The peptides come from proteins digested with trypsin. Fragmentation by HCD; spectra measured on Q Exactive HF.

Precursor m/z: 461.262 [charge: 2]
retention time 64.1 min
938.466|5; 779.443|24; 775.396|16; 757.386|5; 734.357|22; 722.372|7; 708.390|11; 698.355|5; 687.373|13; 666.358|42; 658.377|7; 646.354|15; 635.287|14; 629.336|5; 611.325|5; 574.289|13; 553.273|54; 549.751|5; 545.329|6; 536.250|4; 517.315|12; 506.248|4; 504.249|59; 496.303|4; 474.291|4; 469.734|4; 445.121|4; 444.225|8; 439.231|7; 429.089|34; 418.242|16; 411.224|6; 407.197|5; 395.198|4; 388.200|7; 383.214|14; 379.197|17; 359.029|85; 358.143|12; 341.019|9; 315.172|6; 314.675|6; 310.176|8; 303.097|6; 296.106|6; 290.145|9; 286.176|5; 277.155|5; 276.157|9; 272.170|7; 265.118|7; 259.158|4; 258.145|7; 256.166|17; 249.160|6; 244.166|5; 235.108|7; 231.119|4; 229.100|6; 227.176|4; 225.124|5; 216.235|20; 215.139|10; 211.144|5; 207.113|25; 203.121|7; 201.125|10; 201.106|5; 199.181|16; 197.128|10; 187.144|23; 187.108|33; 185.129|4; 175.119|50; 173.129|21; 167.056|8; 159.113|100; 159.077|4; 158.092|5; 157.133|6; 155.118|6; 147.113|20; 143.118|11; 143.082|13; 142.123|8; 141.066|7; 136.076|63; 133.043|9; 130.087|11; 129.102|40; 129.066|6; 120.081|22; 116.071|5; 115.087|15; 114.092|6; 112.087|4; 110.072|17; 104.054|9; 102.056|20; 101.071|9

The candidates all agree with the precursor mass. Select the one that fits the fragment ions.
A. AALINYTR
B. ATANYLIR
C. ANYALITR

Final answer: A, AALINYTR. Number of matched b and y ions: 8 for A, 1 for B and 2 for C.

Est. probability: 99%
Peak annotations: 175.119 (y1), 439.231 (y3), 553.273 (y4), 666.358 (y5), 779.443 (y6), 143.082 (b2), 256.166 (b3), 646.354 (b6), 158.092 (y1-NH3), 536.250 (y4-NH3), 629.336 (b6-NH3), 115.087 (a2), 112.087 (imm. R-NH3), 136.076 (imm. Y)